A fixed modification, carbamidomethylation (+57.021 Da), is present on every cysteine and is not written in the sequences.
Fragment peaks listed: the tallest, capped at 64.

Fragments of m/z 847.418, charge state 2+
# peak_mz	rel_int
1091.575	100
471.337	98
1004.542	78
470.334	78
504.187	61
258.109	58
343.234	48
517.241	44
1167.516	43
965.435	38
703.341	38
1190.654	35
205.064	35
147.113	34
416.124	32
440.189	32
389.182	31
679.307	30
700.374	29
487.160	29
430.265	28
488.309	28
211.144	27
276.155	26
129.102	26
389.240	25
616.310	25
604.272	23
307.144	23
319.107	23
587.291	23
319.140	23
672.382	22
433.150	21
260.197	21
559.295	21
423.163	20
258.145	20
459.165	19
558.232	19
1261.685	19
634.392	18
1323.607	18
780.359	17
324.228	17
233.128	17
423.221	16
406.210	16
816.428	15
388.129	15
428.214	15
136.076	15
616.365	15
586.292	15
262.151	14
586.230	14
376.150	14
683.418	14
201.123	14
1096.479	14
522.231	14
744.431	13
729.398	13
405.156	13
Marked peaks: y_1 (147.11), y_2 (276.16), y_3 (389.24), y_4 (488.31), y_5 (616.37), y_6 (744.43), y_8 (1004.54), y_9 (1091.58), y_11 (1261.69), b_2 (205.06), b_3 (319.11), b_4 (433.15), b_5 (504.19), y_1-H2O (129.10), y_2-H2O (258.15), b_4-NH3 (416.12), b_5-CH4SO (440.19), b_5-NH3 (487.16), b_6-NH3 (586.23), a_4 (405.16), internal PYQ (389.18), internal PYQQ (517.24), internal PYQQV (616.31), internal PYQQVI (729.40), Imm-Y (136.08)
Candidate sequences:
  M(+15.99)GNNAVSPYQQVIEK, high, 99%
Chemical formula: C72H116N20O25S | Calculated monoisotopic mass: 1692.8141 Da | Matched intensity: 43% | Backbone bonds with an ion: 12 of 14

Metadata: Sampled organism(s): Homo sapiens. Sample conditions: clinical group: histologically normal; time: adult; material: monocytes; extract: basic reversed-phase peptide fractionation; method: basic reversed-phase fractionation, LTQ Orbitrap Elite; fraction: 16. Fragmented by HCD.